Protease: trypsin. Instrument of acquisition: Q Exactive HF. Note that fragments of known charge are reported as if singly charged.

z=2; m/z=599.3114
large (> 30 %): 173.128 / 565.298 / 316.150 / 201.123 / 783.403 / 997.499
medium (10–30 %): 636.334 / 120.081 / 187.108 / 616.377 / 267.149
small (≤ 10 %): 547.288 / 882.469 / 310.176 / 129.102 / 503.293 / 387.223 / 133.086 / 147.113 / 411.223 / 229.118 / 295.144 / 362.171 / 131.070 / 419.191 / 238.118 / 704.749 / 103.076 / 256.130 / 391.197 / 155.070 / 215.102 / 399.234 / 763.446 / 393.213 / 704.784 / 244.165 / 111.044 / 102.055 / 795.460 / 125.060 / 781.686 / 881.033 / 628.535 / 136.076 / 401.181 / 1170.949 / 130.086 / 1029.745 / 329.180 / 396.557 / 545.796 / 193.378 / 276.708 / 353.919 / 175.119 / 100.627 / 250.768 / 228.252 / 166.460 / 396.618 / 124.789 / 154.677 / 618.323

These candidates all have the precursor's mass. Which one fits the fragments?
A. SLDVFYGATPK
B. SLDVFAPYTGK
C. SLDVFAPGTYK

It's C: SLDVFAPGTYK. A count of matched b and y ions gives 8 for A, 8 for B and 10 for C.

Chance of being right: 0.99
What each peak is: 173.128 a2; 565.298 y5; 316.150 b3; 201.123 b2; 783.403 y7; 997.499 y9; 636.334 y6; 120.081 Imm-F; 187.108 internal DV-CO; 547.288 y5-H2O; 882.469 y8; 310.176 y2; 129.102 y1-H2O; 147.113 y1; 411.223 y3; 229.118 internal LD; 362.171 internal DVF; 419.191 internal PGTY; 238.118 internal PGT-H2O; 256.130 internal PGT; 215.102 internal DV; 393.213 y3-H2O; 136.076 Imm-Y; 130.086 y1-NH3; 618.323 y6-H2O